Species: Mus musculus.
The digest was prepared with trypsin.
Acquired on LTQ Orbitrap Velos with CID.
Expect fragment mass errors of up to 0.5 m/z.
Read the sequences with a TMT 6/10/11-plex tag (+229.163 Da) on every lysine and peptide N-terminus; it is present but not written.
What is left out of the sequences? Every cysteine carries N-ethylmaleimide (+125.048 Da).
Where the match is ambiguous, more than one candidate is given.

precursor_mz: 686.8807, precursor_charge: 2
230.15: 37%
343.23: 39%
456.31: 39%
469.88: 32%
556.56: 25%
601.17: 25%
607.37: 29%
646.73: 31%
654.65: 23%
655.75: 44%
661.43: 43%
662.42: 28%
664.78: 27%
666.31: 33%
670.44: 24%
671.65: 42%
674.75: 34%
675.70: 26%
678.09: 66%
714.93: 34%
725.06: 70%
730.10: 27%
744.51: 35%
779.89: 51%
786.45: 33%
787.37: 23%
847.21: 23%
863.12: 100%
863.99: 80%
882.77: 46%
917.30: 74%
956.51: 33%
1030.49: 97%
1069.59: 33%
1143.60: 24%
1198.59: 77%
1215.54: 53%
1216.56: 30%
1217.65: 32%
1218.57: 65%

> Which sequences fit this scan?
LLGCQSIER - 0.99

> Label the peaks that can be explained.
917.30 (y7), 1030.49 (y8), 343.23 (b1), 456.31 (b2), 956.51 (b6), 1069.59 (b7), 1198.59 (b8), 678.09 (parent-H2O++)

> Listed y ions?
y7 and y8.

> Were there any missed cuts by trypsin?
The peptide contains none.

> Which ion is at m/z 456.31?
The peak at m/z 456.31 is assigned to b2, which represents the first 2 residues (LL), charge 1+.

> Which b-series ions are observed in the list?
b1, b2, b6, b7 and b8.